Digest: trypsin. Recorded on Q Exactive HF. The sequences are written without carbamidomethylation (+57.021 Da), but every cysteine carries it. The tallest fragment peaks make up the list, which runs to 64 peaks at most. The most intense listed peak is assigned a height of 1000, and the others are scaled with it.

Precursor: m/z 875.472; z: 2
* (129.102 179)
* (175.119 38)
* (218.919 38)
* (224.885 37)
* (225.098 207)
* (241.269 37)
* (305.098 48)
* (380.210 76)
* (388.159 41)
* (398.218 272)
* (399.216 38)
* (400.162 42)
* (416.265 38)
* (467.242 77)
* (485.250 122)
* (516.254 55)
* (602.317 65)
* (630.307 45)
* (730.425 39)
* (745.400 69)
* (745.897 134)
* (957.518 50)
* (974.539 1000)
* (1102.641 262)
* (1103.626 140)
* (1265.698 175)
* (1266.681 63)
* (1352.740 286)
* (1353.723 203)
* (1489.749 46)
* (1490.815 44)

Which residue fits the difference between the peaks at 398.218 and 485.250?
Measured gap 87.032 versus residue mass 87.032: a match to serine (S).

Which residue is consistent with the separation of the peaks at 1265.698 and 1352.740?
Taking the difference yields 87.042, in agreement with serine (S), residue mass 87.032.

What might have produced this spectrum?
LFHSYKPFKGEIAGR
How sure: 99%
Alternatives: none in contention

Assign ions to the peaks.
y1 at 175.119; internal HS at 225.098; b3-H2O at 380.210; internal HSY at 388.159; b3 at 398.218; y4 at 416.265; b4-H2O at 467.242; b4 at 485.250; internal HSYK at 516.254; y6 at 602.317; b5-H2O at 630.307; y7 at 730.425; y13++ at 745.400; y9-NH3 at 957.518; y9 at 974.539; y10 at 1102.641; y11 at 1265.698; y12 at 1352.740

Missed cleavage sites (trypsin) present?
1, on the C-terminal side of K9.

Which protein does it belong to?
Large ribosomal subunit assembly factor BipA (bipA, N0BBM6, Hyphomicrobium denitrificans), residues 468 to 482.

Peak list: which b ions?
b3 and b4.

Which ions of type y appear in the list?
y1, y4, y6, y7, y9, y10, y11, y12 and y13.